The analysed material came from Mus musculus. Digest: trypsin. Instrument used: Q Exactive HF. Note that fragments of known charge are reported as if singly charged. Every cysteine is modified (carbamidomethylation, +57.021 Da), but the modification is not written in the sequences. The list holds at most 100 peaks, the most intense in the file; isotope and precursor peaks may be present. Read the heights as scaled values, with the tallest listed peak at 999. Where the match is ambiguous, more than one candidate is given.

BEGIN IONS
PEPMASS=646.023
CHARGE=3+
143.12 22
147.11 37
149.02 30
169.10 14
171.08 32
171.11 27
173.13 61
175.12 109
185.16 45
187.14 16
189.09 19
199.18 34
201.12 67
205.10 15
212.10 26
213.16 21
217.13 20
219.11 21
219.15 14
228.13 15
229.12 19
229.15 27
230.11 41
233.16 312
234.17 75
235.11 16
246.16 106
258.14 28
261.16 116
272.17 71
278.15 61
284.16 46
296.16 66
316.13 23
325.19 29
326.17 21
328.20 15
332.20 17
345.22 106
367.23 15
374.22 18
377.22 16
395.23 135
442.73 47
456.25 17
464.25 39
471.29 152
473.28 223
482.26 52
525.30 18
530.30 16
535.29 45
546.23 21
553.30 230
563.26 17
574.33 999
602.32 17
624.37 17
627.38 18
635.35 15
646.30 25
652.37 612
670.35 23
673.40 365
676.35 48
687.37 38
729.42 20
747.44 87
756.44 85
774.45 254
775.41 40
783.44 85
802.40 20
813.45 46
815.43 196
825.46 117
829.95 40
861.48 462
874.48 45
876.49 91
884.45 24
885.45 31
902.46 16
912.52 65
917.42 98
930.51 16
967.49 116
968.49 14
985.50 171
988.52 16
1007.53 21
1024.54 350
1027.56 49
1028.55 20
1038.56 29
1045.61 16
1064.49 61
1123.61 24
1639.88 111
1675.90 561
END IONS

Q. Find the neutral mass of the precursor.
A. 1935.047 Da, found by subtracting 1.00728 from the m/z and multiplying the difference by 3.

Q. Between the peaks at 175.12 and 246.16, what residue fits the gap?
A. The separation is 71.04, consistent with alanine (A) at residue mass 71.04.

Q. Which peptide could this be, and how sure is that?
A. LFPPTVSAVYSTVTQVAR, 99%

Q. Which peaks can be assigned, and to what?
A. 143.12 [internal AV-CO] | 171.08 [internal ST-H2O] | 171.11 [internal AV] | 173.13 [internal TV-CO] | 175.12 [y1] | 189.09 [internal ST] | 201.12 [internal TV] | 212.10 [internal TQ-H2O] | 228.13 [internal QV] | 230.11 [internal TQ] | 233.16 [a2] | 234.17 [a2+i] | 246.16 [y2] | 258.14 [internal VSA] | 261.16 [b2] | 278.15 [internal PPT-H2O] | 296.16 [internal PPT] | 328.20 [y3-NH3] | 345.22 [y3] | 395.23 [internal PPTV] | 456.25 [y4-NH3] | 473.28 [y4] | 482.26 [internal PPTVS] | 553.30 [y10-H2O(2+)] | 574.33 [y5] | 673.40 [y6] | 756.44 [y7-H2O] | 774.45 [y7] | 813.45 [b8] | 861.48 [y8] | 912.52 [b9] | 1024.54 [y9] | 1123.61 [y10] | 1675.90 [y16]

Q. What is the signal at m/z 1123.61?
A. The m/z 1123.61 peak is y10, meaning the last 10 residues (VYSTVTQVAR), charge 1+.

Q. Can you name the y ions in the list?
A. y1, y2, y3, y4, y5, y6, y7, y8, y9, y10 and y16.

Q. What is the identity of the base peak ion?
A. m/z: 574.33 | Ion: y5 | Description: the last 5 residues (TQVAR), charge 1+

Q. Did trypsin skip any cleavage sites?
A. No site was missed.